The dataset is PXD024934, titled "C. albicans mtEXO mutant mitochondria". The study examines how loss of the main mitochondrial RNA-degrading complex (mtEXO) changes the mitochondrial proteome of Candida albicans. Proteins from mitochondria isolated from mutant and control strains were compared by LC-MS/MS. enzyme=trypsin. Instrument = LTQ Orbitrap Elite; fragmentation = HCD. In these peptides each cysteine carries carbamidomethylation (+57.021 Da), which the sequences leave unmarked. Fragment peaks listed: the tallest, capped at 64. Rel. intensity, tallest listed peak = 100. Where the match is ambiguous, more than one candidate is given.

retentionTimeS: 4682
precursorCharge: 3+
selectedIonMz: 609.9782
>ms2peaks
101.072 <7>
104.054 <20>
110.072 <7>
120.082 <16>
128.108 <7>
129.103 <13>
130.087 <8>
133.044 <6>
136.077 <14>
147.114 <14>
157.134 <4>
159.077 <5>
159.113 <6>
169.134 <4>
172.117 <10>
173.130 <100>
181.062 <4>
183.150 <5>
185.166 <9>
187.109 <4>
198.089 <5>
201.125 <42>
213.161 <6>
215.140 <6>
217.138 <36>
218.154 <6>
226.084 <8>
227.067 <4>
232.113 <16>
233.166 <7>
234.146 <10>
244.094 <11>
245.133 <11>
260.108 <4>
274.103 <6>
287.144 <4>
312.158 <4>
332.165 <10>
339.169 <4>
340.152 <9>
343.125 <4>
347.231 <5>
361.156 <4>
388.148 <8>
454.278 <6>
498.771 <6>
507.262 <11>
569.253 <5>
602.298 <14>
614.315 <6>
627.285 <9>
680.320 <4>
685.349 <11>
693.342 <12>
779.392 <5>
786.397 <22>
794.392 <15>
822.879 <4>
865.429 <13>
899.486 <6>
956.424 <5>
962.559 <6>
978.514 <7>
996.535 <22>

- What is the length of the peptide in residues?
  It contains 17 residues.

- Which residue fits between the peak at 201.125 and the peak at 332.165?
  Gap 131.040: methionine (M), residue mass 131.040.

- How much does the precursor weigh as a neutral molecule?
  (m/z − 1.00728) × 3 = 1826.913 Da.

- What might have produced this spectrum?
  SIMITGDNPLTACHVAK [confident]

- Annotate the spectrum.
  a2 = 173.130 | b2 = 201.125 | int IM-CO = 217.138 | y7 = 786.397 | y9 = 996.535 | immonium M = 104.054 | y1 = 147.114 | y1-H2O = 129.103 | y6 = 685.349 | int IM = 245.133 | b3 = 332.165 | y1-NH3 = 130.087 | int TGDN = 388.148 | immonium H = 110.072 | int TGD = 274.103 | y5 = 614.315 | y9^2 = 498.771 | y8 = 899.486 | y2 = 218.154 | immonium C(cam) = 133.044 | y3^2 = 159.113 | y4 = 454.278 | int IT = 215.140 | int TG = 159.077 | int PLTACH = 680.320